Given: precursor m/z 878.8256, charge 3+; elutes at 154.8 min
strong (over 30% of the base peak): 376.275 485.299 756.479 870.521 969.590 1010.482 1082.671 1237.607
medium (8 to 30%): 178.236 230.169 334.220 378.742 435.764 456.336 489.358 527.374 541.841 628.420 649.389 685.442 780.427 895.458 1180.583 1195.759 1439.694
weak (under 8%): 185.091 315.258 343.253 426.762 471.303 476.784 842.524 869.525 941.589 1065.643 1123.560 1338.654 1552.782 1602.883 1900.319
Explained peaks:
| m/z | ion |
|---|---|
| 376.275 | y1 +K(+229.16) |
| 489.358 | y2 +L |
| 649.389 | y3 +C(+57.02) |
| 780.427 | y4 +M |
| 895.458 | y5 +D |
| 1010.482 | y6 +D |
| 1123.560 | y7 +I |
| 1180.583 | y8 +G |
| 1237.607 | y9 +G |
| 1338.654 | y10 +T |
| 1439.694 | y11 +T |
| 1552.782 | y12 +L |
| 343.253 | b1 +(+229.16)-I |
| 456.336 | b2 +L |
| 527.374 | b3 +A |
| 628.420 | b4 +T |
| 685.442 | b5 +G |
| 756.479 | b6 +A |
| 870.521 | b7 +N |
| 969.590 | b8 +V |
| 1082.671 | b9 +I |
| 1195.759 | b10 +L |
| 1065.643 | b9-17 |
| 315.258 | a1 |
| 842.524 | a7 |
| 941.589 | a8 |
| 230.169 | tag ion |
Best candidate: (+229.16)-ILATGANVILTTGGIDDMC(+57.02)LK(+229.16)
Confidence in the match: very high, 99%
Other candidates: none
PTMs: a TMT 6/10/11-plex tag on the N-terminus, carbamidomethylation on C19 and a TMT 6/10/11-plex tag on K21 | Precursor error: +0.4 ppm | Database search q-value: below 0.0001 | Source protein: T-complex protein 1 subunit alpha (TCP1, A0ABI7Z4U7) | Position in protein: 292-312 | Protein's organism: Felis catus | Neutral mass: 2633.455 Da

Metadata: The sample under study is from Felis catus. The sample: material: kidney cortex. The sample was digested using trypsin. What were the spectra measured on? Orbitrap Fusion Lumos.